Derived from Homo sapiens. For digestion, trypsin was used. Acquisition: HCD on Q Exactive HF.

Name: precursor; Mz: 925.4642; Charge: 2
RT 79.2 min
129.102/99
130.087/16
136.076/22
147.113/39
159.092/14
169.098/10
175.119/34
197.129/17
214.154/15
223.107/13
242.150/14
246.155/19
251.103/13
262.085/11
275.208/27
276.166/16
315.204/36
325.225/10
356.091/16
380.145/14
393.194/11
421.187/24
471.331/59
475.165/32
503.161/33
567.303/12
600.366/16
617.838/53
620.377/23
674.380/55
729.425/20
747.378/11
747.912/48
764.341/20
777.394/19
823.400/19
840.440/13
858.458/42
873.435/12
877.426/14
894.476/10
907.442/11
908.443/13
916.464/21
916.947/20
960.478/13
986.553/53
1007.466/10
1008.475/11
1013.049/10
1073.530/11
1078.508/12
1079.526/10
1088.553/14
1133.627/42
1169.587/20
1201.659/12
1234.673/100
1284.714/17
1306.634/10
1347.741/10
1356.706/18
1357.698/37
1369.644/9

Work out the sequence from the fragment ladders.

Given a precursor m/z of 925.4642 and a charge of 2+, the neutral mass equals 1848.914 Da.

y ions in order from the C-terminus, measured from water plus a proton (19.018):
y1 147.113: +128.095 = K
y2 275.208: +128.095 = K
y4 471.331: +196.123 = a mass that would fit P + V
y5 600.366: +129.035 = E
y6 729.425: +129.059 = E
y7 858.458: +129.033 = E
y8 986.553: +128.095 = K
y9 1133.627: +147.074 = F
y10 1234.673: +101.046 = T
y11 1347.741: +113.068 = L/I
Taking the last y ion from MH+ leaves 502.18 = an unread stretch

In the b series, reading runs from the N-terminus and begins at a proton (1.007):
b 356.091: +355.084 = an unread stretch
b 503.161: +147.070 = F

The steps fix [gap 355.084]FLTFKEEE[gap 196.123]KK, where a mass stands for residues that they leave open. Leu and Ile weigh the same, so both are written L.

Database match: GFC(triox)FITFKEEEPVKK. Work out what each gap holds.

GFC(triox) accounts for the 355.084 gap (calc. 355.084).
PV accounts for the 196.123 gap (calc. 196.121).
Its calculated mass is 1848.897 Da, and the precursor gives 1848.914.

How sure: probable
Identified fragments: y1-H2O 129.10 | y1-NH3 130.09 | y1 147.11 | internal PV 197.13 | y2 275.21 | internal PVK 325.23 | b3 356.09 | y4 471.33 | a4 475.17 | b4 503.16 | y5 600.37 | y10^2+ 617.84 | y11^2+ 674.38 | y6 729.43 | y12^2+ 747.91 | y13^2+ 823.40 | y7-H2O 840.44 | y7 858.46 | prec-H2O^2+ 916.46 | prec-NH3^2+ 916.95 | y8 986.55 | y9 1133.63 | y10 1234.67 | y11 1347.74